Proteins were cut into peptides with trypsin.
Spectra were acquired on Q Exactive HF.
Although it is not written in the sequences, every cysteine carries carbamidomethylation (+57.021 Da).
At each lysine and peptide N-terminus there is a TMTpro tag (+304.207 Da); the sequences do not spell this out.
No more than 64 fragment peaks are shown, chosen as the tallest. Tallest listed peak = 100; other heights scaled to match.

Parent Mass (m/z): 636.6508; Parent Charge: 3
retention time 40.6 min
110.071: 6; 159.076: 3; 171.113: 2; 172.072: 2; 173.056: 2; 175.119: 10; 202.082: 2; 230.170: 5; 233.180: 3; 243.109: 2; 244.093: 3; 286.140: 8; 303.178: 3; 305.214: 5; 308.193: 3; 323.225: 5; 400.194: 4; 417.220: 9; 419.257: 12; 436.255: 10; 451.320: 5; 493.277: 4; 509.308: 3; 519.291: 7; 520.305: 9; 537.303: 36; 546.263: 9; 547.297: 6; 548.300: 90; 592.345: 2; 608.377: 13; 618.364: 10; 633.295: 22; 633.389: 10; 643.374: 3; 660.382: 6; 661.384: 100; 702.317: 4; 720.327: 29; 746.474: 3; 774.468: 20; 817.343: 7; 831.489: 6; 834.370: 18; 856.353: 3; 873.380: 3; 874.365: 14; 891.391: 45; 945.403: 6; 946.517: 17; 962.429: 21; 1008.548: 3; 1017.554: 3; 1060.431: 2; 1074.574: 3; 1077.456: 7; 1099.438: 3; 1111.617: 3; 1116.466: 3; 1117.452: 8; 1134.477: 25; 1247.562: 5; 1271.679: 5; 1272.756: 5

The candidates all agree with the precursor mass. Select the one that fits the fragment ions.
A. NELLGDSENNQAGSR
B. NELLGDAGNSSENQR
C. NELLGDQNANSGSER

Chosen: B (NELLGDAGNSSENQR). The b and y ions that match come to 11 for A, 20 for B and 14 for C.

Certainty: high
Assigned peaks: LG internal at 171.113, GN internal at 172.072, GD internal at 173.056, y_1 at 175.119, NS internal at 202.082, NQ internal at 243.109, EN internal at 244.093, LGD internal at 286.140, y_2 at 303.178, tag ion at 305.214, y_3-NH3 at 400.194, y_3 at 417.220, b_1 at 419.257, a_2 at 520.305, y_4 at 546.263, b_2 at 548.300, y_5 at 633.295, a_3 at 633.389, b_3-H2O at 643.374, b_3 at 661.384, y_6-H2O at 702.317, y_6 at 720.327, a_4 at 746.474, b_4 at 774.468, y_7-NH3 at 817.343, b_5 at 831.489, y_7 at 834.370, y_8-H2O at 873.380, y_8-NH3 at 874.365, y_8 at 891.391, y_9-NH3 at 945.403, b_6 at 946.517, y_9 at 962.429, b_7 at 1017.554, y_10-NH3 at 1060.431, b_8 at 1074.574, y_10 at 1077.456, y_11-H2O at 1116.466, y_11-NH3 at 1117.452, y_11 at 1134.477, y_12 at 1247.562